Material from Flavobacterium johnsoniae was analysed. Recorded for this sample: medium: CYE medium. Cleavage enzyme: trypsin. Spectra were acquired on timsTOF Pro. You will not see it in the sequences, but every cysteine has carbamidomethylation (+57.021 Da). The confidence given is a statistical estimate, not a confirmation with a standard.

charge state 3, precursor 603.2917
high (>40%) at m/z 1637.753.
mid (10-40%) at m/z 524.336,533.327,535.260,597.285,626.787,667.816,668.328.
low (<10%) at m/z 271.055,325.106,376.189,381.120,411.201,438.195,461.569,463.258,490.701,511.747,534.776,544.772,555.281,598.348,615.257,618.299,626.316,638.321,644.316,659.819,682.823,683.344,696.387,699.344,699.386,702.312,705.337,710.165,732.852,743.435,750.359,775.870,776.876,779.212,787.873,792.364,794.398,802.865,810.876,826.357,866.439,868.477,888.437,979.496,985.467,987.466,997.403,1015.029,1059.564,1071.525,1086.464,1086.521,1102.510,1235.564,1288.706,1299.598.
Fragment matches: y6 = 794.398; y8++ +FF = 544.772; y9 +M[+15.9949] = 1235.564; y9++ = 618.299; y10++ +V = 667.816; y12++ +SE = 775.870; y13 +S = 1637.753; y8-NH3 = 1071.525; y13-NH3++ = 810.876; b6-H2O = 555.281; b7-H2O = 702.312; parent-H2O+++ = 597.285
Match: GLSSEVM[+15.9949]FFKDFQEK (very likely)
Theoretical neutral mass: 1806.8498 Da
Share of listed intensity explained: 37%
Cleavages seen: 6 of 14
Residues the ladder does not order: G1-L2, S4-E5, K10-K15